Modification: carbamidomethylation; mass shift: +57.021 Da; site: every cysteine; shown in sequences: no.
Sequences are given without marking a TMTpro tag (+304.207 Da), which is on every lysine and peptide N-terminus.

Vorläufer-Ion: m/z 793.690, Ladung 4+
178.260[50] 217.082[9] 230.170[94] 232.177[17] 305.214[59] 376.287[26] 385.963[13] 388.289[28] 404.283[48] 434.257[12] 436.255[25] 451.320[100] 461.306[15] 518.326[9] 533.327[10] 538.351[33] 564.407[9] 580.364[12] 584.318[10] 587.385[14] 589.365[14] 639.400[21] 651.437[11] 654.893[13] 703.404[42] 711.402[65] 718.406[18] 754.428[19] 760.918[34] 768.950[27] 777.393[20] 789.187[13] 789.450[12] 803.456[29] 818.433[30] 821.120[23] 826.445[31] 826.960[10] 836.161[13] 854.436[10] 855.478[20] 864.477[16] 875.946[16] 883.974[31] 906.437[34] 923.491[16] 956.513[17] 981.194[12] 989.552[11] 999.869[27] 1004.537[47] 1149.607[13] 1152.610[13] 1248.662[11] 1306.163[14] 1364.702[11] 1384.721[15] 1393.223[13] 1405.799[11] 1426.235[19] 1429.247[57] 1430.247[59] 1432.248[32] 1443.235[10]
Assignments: 451.320 y1 +K | 580.364 y2 +E | 711.402 y3 +M | 1405.799 y6 +FKD | 703.404 y6^2 | 760.918 y7^2 +D | 818.433 y8^2 +D | 875.946 y9^2 +D | 923.491 y17^3 | 404.283 b1 +V | 461.306 b2 +G | 518.326 b3 +G | 589.365 b4 +A | 718.406 b5 +E | 654.893 b8^2 +GTK | 768.950 b10^2 +LD | 883.974 b12^2 +DD | 821.120 b15^3 +FKD | 376.287 a1 | 789.187 parent-H2O^4 | 826.445 internal FKDM | 305.214 cleaved tag
Candidate sequences:
  VGGAEGTKLDDDFKDMEK [0.99]
PTMs: only the fixed ones
Chemical formula: C114[13C]28H231N25[15N]8O44S
Calculated mass: 3170.7276 Da
Intensity explained: 42%
Backbone bonds with an ion: 13 of 17
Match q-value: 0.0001
Measured neutral mass: 3170.731 Da
Order not shown by the fragments: G6-K8, F13-D15

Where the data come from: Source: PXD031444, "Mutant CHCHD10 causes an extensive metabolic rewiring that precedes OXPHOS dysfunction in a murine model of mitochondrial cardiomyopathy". The sample was sourced from Mus musculus. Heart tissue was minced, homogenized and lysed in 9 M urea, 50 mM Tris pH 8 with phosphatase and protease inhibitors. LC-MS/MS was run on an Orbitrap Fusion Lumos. Conditions of this sample: material: heart. Enzyme used for proteolysis: trypsin. Instrument and fragmentation method: Orbitrap Fusion Lumos, HCD.